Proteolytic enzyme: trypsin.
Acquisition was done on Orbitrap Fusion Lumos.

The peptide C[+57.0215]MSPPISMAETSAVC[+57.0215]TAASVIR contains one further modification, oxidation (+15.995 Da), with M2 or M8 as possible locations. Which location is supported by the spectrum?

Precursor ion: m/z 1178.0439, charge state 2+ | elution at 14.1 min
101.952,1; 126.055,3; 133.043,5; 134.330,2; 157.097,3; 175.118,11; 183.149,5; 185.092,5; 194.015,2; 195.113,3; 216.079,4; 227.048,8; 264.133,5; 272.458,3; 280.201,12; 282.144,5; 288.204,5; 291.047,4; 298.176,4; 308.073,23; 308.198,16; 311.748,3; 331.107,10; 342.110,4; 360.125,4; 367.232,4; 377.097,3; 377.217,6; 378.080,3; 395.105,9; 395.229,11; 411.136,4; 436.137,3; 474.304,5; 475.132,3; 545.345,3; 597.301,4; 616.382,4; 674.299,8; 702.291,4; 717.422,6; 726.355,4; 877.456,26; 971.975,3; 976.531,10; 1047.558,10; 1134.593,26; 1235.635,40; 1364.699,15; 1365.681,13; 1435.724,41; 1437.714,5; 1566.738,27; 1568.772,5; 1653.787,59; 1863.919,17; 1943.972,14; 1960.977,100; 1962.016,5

Position of the modification: M2. Written out: C[+57.0215]M[+15.9949]SPPISMAETSAVC[+57.0215]TAASVIR. y15 at 1566.738, y16 at 1653.787 and y19 at 1960.977 will fit M2 but will not fit M8.

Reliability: 0.99
Assigned peaks:
1960.98	y19
1653.79	y16
1435.72	y14
1235.64	y12
1566.74	y15
1134.59	y11
877.46	y8
308.07	b2
1863.92	y18
308.20	int(PPI)
1364.70	y13
1943.97	y19-NH3
395.23	int(SPPI)
175.12	y1
1047.56	y10
976.53	y9
331.11	b3-CH4SO
395.11	b3
674.30	a6
717.42	y7
282.14	int(SPP)
474.30	y4
133.04	a1
288.20	y2
185.09	int(SP)
264.13	int(SPP-H2O)
597.30	int(PPISMA)
616.38	y6
702.29	b6
298.18	int(PIS)
157.10	int(SP-CO)
545.35	y5
195.11	int(PP)
377.10	b3-H2O
971.98	y19-H2O^2